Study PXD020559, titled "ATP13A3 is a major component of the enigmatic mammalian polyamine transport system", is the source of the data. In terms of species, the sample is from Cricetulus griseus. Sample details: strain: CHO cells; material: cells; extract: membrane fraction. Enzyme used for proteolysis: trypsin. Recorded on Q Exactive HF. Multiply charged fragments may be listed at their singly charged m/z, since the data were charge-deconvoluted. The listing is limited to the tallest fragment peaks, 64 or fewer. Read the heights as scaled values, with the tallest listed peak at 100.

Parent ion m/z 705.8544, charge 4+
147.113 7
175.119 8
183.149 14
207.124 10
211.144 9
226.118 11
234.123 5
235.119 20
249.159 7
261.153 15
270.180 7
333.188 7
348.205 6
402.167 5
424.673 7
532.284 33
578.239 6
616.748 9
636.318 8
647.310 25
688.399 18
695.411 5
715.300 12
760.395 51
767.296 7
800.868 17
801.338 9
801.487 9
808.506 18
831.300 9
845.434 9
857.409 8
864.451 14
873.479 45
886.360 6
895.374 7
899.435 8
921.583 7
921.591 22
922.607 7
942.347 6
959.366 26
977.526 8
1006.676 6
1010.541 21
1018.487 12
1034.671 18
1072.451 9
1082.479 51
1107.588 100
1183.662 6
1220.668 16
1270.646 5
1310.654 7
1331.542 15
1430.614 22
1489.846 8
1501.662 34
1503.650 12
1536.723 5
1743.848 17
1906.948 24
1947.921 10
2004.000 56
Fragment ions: y1 +R at 175.12 | y6 at 532.28 | y7 +D at 647.31 | y8 +L at 760.40 | y9 +I at 873.48 | y10 +H at 1010.54 | y11 +P at 1107.59 | y12 +L at 1220.67 | y15 +VAV at 1489.85 | b6 at 831.30 | b7 +Q at 959.37 | b8 +L at 1072.45 | b9^2 +C(cam) at 616.75 | b10 +V at 1331.54 | b11 +V at 1430.61 | b12 +A at 1501.66 | b13^2 +V at 800.87 | b14^2 +L at 857.41 | b16 +PH at 1947.92 | b7-CH4SO at 895.37 | b7-NH3 at 942.35 | b13-CH4SO at 1536.72 | internal LP-CO at 183.15 | internal PH-CO at 207.12 | internal LP at 211.14 | internal PH at 235.12 | internal VVA at 270.18 | internal LPH at 348.21
Proposed peptide: KM(ox)C(cam)EEHQLC(cam)VVAVLPHILDTGAAGR (0.98)
Elemental formula: C119H198N36O37S3 | Precursor neutral mass: 2819.388 Da | Order taken from the database: K1-H6, T20-G24